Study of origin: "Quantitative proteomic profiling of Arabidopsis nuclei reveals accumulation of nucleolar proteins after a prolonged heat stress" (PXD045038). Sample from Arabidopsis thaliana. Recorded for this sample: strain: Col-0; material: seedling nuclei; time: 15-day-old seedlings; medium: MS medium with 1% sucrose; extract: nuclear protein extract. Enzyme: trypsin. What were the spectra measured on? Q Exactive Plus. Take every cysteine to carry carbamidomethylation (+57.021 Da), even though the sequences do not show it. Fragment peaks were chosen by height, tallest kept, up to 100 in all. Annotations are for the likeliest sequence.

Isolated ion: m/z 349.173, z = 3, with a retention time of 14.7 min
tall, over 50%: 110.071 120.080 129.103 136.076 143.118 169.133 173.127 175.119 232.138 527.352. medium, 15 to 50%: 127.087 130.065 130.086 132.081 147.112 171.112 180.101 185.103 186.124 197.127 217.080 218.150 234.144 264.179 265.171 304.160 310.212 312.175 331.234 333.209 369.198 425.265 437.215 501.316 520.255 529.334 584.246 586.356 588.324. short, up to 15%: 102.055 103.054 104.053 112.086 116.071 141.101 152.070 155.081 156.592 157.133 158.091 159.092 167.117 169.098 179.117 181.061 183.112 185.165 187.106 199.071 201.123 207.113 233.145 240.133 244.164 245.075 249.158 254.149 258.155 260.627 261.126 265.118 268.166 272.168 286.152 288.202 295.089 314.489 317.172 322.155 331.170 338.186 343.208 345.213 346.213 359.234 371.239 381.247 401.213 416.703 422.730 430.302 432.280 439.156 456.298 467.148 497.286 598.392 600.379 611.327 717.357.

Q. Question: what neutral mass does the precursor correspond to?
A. The m/z less the proton mass (1.00728), all multiplied by 3, is 1044.497 Da.

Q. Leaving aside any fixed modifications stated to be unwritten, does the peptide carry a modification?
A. No, none to report.

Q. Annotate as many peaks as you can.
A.
* 175.119 = y(1)
* 110.071 = H immonium
* 136.076 = Y immonium
* 312.175 = y(2)
* 588.324 = y(4)
* 186.124 = a(2)
* 425.265 = y(3)
* 112.086 = R-NH3 immonium
* 158.091 = y(1)-NH3
* 286.152 = y(4)-NH3++
* 102.055 = E immonium
* 717.357 = y(5)
* 156.592 = y(2)++
* 416.703 = y(6)++

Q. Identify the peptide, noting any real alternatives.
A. NVDEYIHR, confident, 99%

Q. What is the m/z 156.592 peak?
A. The peak at m/z 156.592 is assigned to y(2)++, which represents the last 2 residues (HR), charge 2+.

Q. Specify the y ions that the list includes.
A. y1, y2, y3, y4, y5 and y6.

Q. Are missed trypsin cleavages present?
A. No.

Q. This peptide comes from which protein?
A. Protein IN CHLOROPLAST ATPASE BIOGENESIS, chloroplastic (PAB, Q94JY0), residues 115 to 122; it is shared, with other genes numbering 2.